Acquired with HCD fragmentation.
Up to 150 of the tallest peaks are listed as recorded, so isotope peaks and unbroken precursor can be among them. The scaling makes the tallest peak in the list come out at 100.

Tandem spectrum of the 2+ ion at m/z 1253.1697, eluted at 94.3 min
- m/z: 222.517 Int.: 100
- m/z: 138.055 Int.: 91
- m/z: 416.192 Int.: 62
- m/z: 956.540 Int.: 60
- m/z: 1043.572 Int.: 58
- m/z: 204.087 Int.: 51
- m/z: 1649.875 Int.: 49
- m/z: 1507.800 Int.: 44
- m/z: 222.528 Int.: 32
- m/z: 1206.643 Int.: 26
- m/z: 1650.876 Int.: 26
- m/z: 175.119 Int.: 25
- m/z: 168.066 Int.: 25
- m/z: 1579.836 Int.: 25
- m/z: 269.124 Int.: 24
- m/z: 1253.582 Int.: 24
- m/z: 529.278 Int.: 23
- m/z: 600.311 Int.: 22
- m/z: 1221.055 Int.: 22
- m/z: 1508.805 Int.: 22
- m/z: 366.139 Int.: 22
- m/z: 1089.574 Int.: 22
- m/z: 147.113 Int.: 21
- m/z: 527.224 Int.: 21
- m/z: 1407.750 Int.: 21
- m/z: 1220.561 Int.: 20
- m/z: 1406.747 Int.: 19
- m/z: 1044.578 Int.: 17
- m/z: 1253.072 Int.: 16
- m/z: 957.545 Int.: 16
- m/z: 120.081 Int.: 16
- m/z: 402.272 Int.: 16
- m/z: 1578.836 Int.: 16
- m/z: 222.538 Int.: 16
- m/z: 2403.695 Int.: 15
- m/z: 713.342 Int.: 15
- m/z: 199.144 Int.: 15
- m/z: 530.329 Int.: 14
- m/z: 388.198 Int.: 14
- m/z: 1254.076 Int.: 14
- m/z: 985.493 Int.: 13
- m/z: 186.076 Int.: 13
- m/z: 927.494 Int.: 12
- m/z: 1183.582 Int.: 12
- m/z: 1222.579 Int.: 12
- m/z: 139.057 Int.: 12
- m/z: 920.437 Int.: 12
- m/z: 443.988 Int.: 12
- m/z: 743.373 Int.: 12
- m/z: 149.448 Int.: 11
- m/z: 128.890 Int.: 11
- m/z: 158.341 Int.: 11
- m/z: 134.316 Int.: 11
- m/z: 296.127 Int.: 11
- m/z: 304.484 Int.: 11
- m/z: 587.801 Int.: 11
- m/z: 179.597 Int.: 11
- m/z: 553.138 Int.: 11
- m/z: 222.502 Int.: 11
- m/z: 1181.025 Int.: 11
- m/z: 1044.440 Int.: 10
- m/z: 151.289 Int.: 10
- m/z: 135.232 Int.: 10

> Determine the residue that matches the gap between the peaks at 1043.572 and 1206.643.
The gap equals 163.071 and corresponds to tyrosine (Y), which has a residue mass of 163.063.

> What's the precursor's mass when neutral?
In daltons, 2504.325, from (m/z − 1.00728) × 2.

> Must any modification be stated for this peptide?
No reportable modification.

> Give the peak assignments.
  147.113 y1 +K
  402.272 y4 +AIA
  530.329 y5 +Q
  956.540 y9
  1043.572 y10 +S
  1206.643 y11 +Y
  1406.747 y13 +SL
  1507.800 y14 +T
  1578.836 y15 +A
  1649.875 y16 +A
  1089.574 y21 2+
  199.144 b2 +VV
  743.373 b7
  927.494 b9 +IA
  269.124 int. PGN
  416.192 int. PGNF
  529.278 int. PGNFI
  600.311 int. PGNFIA
  120.081 immonium F
  957.545 y9 iso1
  1044.578 y10 iso1
  1407.750 y13 iso1
  1508.805 y14 iso1
  1579.836 y15 iso1
  1650.876 y16 iso1

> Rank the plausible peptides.
VVEPGNFIAATSLYSPESIQAIAK, probability 99%

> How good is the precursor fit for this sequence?
m/z calculated: 1253.1654. Resulting error: +3.4 ppm.

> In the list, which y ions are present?
y1, y4, y5, y9, y10, y11, y13, y14, y15, y16 and y21.

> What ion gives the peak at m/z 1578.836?
The peak at m/z 1578.836 is the ion y15, which here means the last 15 residues (ATSLYSPESIQAIAK), charge 1+.